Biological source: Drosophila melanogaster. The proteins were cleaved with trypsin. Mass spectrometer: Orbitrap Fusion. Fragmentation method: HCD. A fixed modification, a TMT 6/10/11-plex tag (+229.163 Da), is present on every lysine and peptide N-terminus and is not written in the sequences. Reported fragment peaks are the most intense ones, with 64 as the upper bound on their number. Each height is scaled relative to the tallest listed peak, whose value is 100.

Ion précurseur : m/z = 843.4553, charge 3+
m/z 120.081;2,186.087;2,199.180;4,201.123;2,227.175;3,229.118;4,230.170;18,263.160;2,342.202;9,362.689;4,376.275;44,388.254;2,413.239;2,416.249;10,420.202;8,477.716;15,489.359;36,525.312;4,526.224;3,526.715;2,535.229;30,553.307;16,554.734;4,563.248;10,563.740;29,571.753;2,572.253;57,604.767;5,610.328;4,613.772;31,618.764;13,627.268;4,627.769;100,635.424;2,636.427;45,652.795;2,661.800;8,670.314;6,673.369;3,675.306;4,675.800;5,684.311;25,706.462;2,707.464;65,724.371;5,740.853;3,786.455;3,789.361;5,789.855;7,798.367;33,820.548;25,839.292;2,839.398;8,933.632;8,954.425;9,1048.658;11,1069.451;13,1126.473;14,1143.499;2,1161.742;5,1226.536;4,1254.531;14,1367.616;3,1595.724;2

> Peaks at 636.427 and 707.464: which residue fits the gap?
A residue mass of 71.037, that of alanine (A), matches the observed gap of 71.037.

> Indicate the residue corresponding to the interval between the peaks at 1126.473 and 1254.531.
Spacing 128.058 -> glutamine (Q), residue mass 128.059.

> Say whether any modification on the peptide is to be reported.
Nope.

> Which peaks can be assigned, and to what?
376.275 (y1), 489.359 (y2), 636.427 (y3), 707.464 (y4), 820.548 (y5), 933.632 (y6), 1048.658 (y7), 1161.742 (y8), 416.249 (b1), 553.307 (b2), 610.328 (b3), 724.371 (b4), 362.689 (b4++), 839.398 (b5), 420.202 (b5++), 954.425 (b6), 477.716 (b6++), 1069.451 (b7), 535.229 (b7++), 1126.473 (b8), 563.740 (b8++), 1254.531 (b9), 627.769 (b9++), 1367.616 (b10), 684.311 (b10++), 740.853 (b11++), 1595.724 (b12), 798.367 (b12++), 526.224 (b7-H2O++), 526.715 (b7-NH3++), 554.734 (b8-H2O++), 618.764 (b9-H2O++), 675.306 (b10-H2O++), 675.800 (b10-NH3++), 789.361 (b12-H2O++), 789.855 (b12-NH3++), 388.254 (a1), 525.312 (a2), 1226.536 (a9), 186.087 (int. GQ), 199.180 (int. LL-CO), 201.123 (int. LD-CO), 227.175 (int. LL), 229.118 (int. LD), 342.202 (int. LLD), 413.239 (int. DLIA), 120.081 (Imm-F), 230.170 (tag ion)

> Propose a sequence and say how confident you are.
WHGNDDDGQLLDLIAFLK, near certain

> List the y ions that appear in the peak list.
y1, y2, y3, y4, y5, y6, y7 and y8.

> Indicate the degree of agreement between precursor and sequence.
The error is -1.4 ppm relative to the theoretical m/z of 843.4565.

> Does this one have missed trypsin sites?
No, none.